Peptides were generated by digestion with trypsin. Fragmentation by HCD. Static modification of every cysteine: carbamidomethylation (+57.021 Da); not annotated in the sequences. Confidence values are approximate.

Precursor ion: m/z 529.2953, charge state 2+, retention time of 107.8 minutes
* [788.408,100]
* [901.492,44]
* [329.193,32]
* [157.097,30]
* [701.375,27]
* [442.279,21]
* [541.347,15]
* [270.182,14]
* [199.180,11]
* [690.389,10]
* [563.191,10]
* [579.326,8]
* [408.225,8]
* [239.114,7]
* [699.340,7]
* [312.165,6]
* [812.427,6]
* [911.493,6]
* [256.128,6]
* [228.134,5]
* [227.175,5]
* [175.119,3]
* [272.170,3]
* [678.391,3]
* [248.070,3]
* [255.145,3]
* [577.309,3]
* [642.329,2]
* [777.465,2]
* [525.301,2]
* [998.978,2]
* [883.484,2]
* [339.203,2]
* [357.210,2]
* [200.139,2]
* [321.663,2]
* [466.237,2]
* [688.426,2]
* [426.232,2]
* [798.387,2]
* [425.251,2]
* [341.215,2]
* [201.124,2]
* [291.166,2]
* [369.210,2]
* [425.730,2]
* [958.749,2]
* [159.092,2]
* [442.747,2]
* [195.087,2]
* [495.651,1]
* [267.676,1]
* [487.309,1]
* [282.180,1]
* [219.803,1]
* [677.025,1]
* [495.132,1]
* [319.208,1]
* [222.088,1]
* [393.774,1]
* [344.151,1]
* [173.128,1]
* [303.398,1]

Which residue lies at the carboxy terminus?
R = arginine.

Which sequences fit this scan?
{"[Carbamyl]-LLSCVLGPR": "99%"}

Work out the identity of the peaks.
157.097 -> b1+, 173.128 -> int LS-CO, 175.119 -> y1+, 201.124 -> int LS, 248.070 -> int SC, 255.145 -> y2-NH3+, 270.182 -> b2+, 272.170 -> y2+, 312.165 -> y3-NH3+, 329.193 -> y3+, 339.203 -> b3-H2O+, 357.210 -> b3+, 425.251 -> y4-NH3+, 442.279 -> y4+, 541.347 -> y5+, 701.375 -> y6+, 788.408 -> y7+, 901.492 -> y8+